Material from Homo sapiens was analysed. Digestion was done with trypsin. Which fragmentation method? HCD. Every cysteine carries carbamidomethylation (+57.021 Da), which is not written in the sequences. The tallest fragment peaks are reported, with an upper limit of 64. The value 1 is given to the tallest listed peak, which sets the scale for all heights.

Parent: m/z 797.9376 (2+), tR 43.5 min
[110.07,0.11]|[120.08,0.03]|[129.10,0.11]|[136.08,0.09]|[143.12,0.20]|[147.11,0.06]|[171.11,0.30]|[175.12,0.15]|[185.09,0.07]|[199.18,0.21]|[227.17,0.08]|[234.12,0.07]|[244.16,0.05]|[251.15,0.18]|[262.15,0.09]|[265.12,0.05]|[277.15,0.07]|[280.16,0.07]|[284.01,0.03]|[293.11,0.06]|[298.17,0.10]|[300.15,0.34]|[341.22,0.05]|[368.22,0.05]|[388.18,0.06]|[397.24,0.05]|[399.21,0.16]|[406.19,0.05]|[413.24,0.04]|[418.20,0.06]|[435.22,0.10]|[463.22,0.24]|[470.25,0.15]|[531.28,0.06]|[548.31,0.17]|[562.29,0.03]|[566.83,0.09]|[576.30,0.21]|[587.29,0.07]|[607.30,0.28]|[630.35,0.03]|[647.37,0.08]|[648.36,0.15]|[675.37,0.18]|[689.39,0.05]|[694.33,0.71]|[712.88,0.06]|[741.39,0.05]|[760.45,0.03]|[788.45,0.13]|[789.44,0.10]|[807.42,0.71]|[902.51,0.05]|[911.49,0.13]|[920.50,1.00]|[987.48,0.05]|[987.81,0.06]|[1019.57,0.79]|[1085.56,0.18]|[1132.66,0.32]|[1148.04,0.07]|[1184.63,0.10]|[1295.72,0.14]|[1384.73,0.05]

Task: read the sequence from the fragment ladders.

From precursor m/z 797.9376 and charge 2+, the neutral mass comes to 1593.861 Da.

Stepping through the y ions from the C-terminus, beginning from water plus a proton (19.018):
y1 175.12: +156.10 = R
y2 262.15: +87.03 = S
y3 399.21: +137.06 = H
y4 470.25: +71.04 = A
y5 607.30: +137.05 = H
y6 694.33: +87.03 = S
y7 807.42: +113.09 = L/I
y8 920.50: +113.08 = L/I
y9 1019.57: +99.07 = V
y10 1132.66: +113.09 = L/I
y11 1295.72: +163.06 = Y
Final y -> MH+: 299.15 = a gap that fits L/I + W (order open)

b ladder, read from the N-terminal end, beginning with a proton (1.007):
b2 171.11: +170.10 = a gap that fits A + V, or G + L/I (order open)
b3 300.15: +129.04 = possibly E
b4 463.22: +163.07 = Y
b5 576.30: +113.08 = L/I
b6 675.37: +99.07 = V
b7 788.45: +113.08 = L/I

So far the sequence reads <170.10><129.04>YLVLLSHAHSR, with masses in place of the unread parts. Leu and Ile weigh the same, so both are written L.

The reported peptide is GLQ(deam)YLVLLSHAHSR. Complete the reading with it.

GL weighs 170.106, for the gap of 170.10.
Q(deam) weighs 129.043, for the gap of 129.04.
Peptide mass: 1593.863 Da (calculated).

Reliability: almost certain, 99%
Identified fragments: 175.12 is y1; 262.15 is y2; 399.21 is y3; 470.25 is y4; 607.30 is y5; 694.33 is y6; 807.42 is y7; 920.50 is y8; 1019.57 is y9; 1132.66 is y10; 566.83 is y10^2; 1295.72 is y11; 648.36 is y11^2; 712.88 is y12^2; 171.11 is b2; 300.15 is b3; 463.22 is b4; 576.30 is b5; 675.37 is b6; 788.45 is b7; 143.12 is a2; 435.22 is a4; 548.31 is a5; 647.37 is a6; 760.45 is a7; 199.18 is int. LL-CO; 227.17 is int. LL; 265.12 is int. Q(deam)Y-CO; 277.15 is int. YL; 293.11 is int. Q(deam)Y; 406.19 is int. LQ(deam)Y; 110.07 is immonium H; 136.08 is immonium Y